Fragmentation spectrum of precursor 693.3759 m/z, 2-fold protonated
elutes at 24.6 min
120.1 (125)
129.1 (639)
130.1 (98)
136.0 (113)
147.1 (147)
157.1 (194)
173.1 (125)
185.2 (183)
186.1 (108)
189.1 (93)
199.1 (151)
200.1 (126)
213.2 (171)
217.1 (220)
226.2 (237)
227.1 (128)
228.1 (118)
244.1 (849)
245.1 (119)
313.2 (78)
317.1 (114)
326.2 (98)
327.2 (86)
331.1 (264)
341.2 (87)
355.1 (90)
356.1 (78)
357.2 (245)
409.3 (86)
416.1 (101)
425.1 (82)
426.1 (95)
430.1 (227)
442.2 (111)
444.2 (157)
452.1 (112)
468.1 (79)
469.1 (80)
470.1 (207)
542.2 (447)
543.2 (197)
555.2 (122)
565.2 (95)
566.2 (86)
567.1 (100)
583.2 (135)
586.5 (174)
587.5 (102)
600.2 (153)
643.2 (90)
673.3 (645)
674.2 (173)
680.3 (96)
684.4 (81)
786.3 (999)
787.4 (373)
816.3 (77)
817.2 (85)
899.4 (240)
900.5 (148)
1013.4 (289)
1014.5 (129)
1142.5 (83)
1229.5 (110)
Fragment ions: y7 786.3 | y2 or b3 244.1 | y6 673.3 | a2 129.1 | y5 542.2 | y7 iso1 787.4 | y9 1013.4 | y3 357.2 | y8 899.4 | b3-H2O or y2-H2O 226.2 | b5-NH3 470.1 | y5 iso1 543.2 | b2 157.1 | y6 iso1 674.2 | b6 600.2 | y8 iso1 900.5 | y1 147.1 | b6-NH3 583.2 | y9 iso1 1014.5 | y11 1229.5 | b4-H2O 355.1 | y10 or b11 1142.5 | precursor-H2O++ 684.4 | b5-H2O 469.1 | y4-NH3 468.1 | a8 816.3
Match: GVSENIIMGQLPK
Match confidence: 99%
Modified residues: none
Formula: C60H104N16O19S
Monoisotopic mass: 1384.7384 Da
Intensity explained: 60%
Bond coverage: 8 of 12
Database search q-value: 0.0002
Order taken from the database: G1-V2, S3-E4, G9-Q10, L11-P12

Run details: Species in the dataset: Drosophila melanogaster and Homo sapiens. For digestion, trypsin was used. Spectra from Orbitrap Fusion. Low-resolution MS/MS; allow 0.5 m/z on fragment masses.